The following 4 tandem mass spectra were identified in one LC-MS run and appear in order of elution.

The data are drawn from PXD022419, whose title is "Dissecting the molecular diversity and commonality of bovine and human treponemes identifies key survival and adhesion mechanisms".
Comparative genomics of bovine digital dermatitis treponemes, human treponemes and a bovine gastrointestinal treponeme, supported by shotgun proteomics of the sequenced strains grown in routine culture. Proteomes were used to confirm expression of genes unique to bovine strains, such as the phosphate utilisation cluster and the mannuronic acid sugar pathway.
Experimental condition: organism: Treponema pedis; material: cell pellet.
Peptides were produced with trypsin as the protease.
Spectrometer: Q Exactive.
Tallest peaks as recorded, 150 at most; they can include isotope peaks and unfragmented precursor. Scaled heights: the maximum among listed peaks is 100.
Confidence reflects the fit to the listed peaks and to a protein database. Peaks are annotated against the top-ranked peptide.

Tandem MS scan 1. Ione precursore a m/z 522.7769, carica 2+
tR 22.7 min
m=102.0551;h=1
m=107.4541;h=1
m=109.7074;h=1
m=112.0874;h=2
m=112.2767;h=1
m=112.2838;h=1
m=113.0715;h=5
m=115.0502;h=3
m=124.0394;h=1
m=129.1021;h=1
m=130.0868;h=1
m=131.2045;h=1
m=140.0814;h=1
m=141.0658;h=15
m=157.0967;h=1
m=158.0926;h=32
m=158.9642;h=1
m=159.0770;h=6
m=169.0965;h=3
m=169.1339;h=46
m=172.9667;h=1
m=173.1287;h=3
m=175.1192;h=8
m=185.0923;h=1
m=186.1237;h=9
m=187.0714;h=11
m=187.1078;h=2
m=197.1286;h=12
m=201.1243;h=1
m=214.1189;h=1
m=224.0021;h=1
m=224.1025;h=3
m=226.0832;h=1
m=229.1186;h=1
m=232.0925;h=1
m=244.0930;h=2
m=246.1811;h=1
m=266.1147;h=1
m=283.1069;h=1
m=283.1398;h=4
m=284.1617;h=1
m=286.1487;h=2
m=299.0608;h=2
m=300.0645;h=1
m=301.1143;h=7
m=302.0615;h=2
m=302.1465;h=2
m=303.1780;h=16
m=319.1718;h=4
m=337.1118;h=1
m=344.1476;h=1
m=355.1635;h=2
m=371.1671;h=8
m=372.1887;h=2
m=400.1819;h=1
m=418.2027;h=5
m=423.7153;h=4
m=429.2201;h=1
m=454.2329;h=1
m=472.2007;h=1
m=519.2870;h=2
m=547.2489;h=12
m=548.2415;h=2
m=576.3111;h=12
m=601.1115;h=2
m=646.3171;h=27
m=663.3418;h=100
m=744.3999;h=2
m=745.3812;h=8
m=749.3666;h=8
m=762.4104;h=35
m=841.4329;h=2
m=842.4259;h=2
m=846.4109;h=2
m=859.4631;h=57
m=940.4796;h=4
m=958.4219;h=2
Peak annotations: 112.0874 is imm. R-NH3; 158.0926 is a2; 169.0965 is int. AP; 169.1339 is int. PV-CO; 173.1287 is int. SI-CO; 175.1192 is y1; 187.1078 is int. VS; 197.1286 is int. PV; 201.1243 is int. SI; 232.0925 is int. SGS; 266.1147 is b3-NH3; 283.1398 is b3; 284.1617 is int. PVS; 302.1465 is y3-NH3; 319.1718 is y3; 519.2870 is y5; 576.3111 is y6; 646.3171 is y7-NH3; 663.3418 is y7; 744.3999 is y8-H2O; 745.3812 is y8-NH3; 762.4104 is y8; 859.4631 is y9
Proposed peptide: NAPVSGSIGSR
Chance of being right: 0.99
Next best: none in contention
Modifications: none; Chemical formula: C42H73N15O16; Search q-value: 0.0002; Precursor neutral mass: 1043.539 Da; Order taken from the database: N1-A2, S7-I8, G9-S10
Looks chimeric with: GENVVEDAGR (2+), giving 187.0714 is b2; 301.1143 is b3; 303.1780 is y3; 400.1819 is b4; 418.2027 is y4; 547.2489 is y5

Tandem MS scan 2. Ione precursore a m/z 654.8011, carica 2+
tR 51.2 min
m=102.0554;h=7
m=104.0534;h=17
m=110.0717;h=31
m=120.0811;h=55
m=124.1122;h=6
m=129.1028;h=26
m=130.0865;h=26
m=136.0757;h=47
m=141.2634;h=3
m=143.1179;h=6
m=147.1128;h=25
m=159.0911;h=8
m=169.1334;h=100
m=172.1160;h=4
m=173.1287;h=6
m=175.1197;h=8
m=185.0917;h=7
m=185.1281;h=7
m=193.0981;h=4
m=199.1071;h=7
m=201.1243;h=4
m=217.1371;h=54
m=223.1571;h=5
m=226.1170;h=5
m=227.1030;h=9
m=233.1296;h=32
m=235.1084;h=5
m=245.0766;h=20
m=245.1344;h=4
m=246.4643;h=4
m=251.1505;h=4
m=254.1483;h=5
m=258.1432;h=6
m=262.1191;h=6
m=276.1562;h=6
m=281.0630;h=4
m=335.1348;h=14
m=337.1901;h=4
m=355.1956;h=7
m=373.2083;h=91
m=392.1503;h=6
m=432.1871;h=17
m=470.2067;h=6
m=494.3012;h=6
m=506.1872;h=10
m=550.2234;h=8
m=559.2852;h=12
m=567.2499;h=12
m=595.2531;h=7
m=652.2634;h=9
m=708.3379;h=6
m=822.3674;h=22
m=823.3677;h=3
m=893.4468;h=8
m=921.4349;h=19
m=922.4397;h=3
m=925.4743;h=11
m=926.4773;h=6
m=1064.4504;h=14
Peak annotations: 102.0554 is imm. E; 104.0534 is imm. M; 120.0811 is imm. F; 129.1028 is y1-H2O; 130.0865 is y1-NH3; 147.1128 is y1; 159.0911 is imm. W; 217.1371 is a2; 245.1344 is b2; 258.1432 is y2-H2O; 276.1562 is y2; 355.1956 is y3-H2O; 373.2083 is y3; 506.1872 is int. DEFN; 559.2852 is y4; 1064.4504 is y8
Proposed peptide: IMDEFNWPEK
Chance of being right: 0.99
Next best: none in contention
Modifications: none; Chemical formula: C60H85N13O18S; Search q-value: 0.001; Precursor neutral mass: 1307.588 Da; Order taken from the database: I1-M2, D3-N6

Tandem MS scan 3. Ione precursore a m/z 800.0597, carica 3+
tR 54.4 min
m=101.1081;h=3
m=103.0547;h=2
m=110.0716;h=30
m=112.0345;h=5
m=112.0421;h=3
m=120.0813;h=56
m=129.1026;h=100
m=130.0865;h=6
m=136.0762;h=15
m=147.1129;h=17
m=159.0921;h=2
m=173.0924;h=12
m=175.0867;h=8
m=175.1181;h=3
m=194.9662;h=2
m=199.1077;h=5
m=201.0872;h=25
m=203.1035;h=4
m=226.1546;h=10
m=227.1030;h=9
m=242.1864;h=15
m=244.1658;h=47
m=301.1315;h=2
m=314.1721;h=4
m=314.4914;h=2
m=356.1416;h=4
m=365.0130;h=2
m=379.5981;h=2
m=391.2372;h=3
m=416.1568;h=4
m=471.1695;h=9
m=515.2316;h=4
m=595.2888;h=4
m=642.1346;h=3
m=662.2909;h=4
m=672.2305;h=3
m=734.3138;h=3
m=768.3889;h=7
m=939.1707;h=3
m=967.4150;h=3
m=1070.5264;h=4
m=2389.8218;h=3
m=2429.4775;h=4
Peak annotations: 101.1081 is imm. K; 110.0716 is imm. H; 120.0813 is imm. F; 129.1026 is y1-H2O; 130.0865 is y1-NH3; 136.0762 is imm. Y; 147.1129 is y1; 173.0924 is a2; 199.1077 is int. PE-CO; 201.0872 is b2; 226.1546 is y2-H2O; 227.1030 is int. PE; 242.1864 is int. LK; 244.1658 is y2; 301.1315 is int. HY; 314.1721 is b3; 391.2372 is y3; 416.1568 is int. HYD; 471.1695 is int. PEED; 768.3889 is y6
Proposed peptide: AELKPEEDFSFTVHYDVFPK
Chance of being right: 0.90
Next best: none in contention
Modifications: none; Chemical formula: C113H160N24O34; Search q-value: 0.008; Precursor neutral mass: 2397.157 Da; Order taken from the database: A1-E2, K4-H14, Y15-V17

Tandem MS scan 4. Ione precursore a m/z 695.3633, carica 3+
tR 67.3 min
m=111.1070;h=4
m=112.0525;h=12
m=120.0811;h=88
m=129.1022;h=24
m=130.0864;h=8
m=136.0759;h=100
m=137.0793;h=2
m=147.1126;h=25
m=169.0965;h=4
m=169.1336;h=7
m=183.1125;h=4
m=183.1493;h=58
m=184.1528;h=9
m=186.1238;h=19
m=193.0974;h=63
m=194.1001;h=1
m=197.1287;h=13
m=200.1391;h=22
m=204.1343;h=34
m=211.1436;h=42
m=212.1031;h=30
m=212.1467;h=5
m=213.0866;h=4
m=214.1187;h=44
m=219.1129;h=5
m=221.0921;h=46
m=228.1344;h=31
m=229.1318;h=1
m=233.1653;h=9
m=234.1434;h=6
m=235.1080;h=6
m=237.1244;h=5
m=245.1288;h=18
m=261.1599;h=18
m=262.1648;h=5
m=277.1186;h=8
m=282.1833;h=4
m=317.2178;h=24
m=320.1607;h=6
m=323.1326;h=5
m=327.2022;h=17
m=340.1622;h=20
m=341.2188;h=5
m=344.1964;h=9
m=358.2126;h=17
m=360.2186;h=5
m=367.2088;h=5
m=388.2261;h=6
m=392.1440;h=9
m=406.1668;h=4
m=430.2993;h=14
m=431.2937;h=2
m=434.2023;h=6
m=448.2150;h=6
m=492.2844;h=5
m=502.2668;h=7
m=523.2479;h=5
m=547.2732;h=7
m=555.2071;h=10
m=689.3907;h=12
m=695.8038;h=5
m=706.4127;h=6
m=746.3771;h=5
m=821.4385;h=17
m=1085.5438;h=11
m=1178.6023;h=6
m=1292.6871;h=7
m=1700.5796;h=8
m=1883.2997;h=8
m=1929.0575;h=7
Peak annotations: 120.0811 is imm. F; 129.1022 is y1-H2O; 130.0864 is y1-NH3; 136.0759 is imm. Y; 137.0793 is imm. Y 13C; 147.1126 is y1; 183.1493 is int. IP-CO; 184.1528 is int. IP-CO 13C; 186.1238 is y2-H2O; 193.0974 is a2; 194.1001 is a2 13C; 200.1391 is int. NL-CO; 204.1343 is y2; 211.1436 is int. IP; 212.1031 is int. PN; 212.1467 is int. IP 13C; 214.1187 is int. VN; 221.0921 is b2; 228.1344 is int. NL; 277.1186 is int. FE; 317.2178 is y3; 320.1607 is b3; 327.2022 is int. VNL; 340.1622 is int. PNQ; 341.2188 is int. NLI; 392.1440 is int. DFE; 430.2993 is y4; 434.2023 is b4; 555.2071 is int. YDFE; 689.3907 is y6-NH3; 706.4127 is y6; 821.4385 is y7; 1085.5438 is y9
Proposed peptide: GYVNLIPNQTYDFELLGK
Chance of being right: 0.99
Next best: none in contention
Modifications: none; Chemical formula: C97H146N22O29; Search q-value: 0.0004; Precursor neutral mass: 2083.068 Da; Order taken from the database: G1-Y2, L5-Q9, T10-Y11, F13-E14